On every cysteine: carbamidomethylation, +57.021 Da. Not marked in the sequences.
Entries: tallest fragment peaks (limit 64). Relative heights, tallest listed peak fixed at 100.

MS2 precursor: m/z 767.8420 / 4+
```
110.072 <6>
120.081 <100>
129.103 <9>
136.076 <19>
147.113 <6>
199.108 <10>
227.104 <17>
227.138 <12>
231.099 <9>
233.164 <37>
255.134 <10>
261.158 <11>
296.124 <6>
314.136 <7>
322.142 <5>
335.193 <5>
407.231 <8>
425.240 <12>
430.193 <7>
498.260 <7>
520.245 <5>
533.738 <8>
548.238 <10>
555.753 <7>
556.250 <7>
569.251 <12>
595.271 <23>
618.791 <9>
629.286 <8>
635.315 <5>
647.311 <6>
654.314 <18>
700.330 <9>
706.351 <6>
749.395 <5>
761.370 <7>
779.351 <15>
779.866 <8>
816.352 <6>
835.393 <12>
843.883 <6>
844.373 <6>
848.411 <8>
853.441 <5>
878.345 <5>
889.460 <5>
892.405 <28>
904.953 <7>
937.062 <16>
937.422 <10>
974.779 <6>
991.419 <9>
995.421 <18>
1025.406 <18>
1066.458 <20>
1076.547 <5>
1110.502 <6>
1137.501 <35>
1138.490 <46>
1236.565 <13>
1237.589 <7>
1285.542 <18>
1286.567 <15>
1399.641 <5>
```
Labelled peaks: y1 +K 147.113; y3 +ST 335.193; y4 +Y 498.260; y5 +H 635.315; y6 +A 706.351; y7 +E 835.393; y8 +C 995.421; y9 +A 1066.458; y9++ 533.738; y10 +A 1137.501; y10++ 569.251; y11 +V 1236.565; y11++ 618.791; y12 +Y 1399.641; y12++ 700.330; y14++ +SA 779.351; y15++ +E 843.883; y16++ +P 892.405; y16+++ 595.271; b2 +FL 261.158; b6 761.370; b8 +DD 991.419; b9 +F 1138.490; b10 +F 1285.542; y1-H2O 129.103; a2 233.164; PE-CO internal 199.108; PE internal 227.104; PES-H2O internal 296.124; PES internal 314.136; SAY internal 322.142; PESAY internal 548.238; immonium H 110.072; immonium F 120.081; immonium Y 136.076
Proposed sequence: FLAEYHDDFFPESAYVAACEAHYSTK, 0.99
Calculated monoisotopic mass: 3067.3334 Da; Precursor error: +1.8 ppm; Share of listed intensity explained: 69%; Bond coverage: 18 of 25; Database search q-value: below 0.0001; Source protein: MSL complex subunit 3 (MSL3, Q8N5Y2); Position in protein: 490-515; Measured neutral mass: 3067.339 Da; Order not shown by the fragments: F1-L2, A3-H6, S13-A14, S24-T25

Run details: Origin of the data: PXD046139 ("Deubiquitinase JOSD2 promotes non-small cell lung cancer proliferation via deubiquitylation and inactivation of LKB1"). The sample was sourced from Homo sapiens. The sample: material: cell lysate affinity pull-down. Proteins were proteolysed with trypsin. For these measurements the instrument was Q Exactive Plus and fragmentation was done by HCD.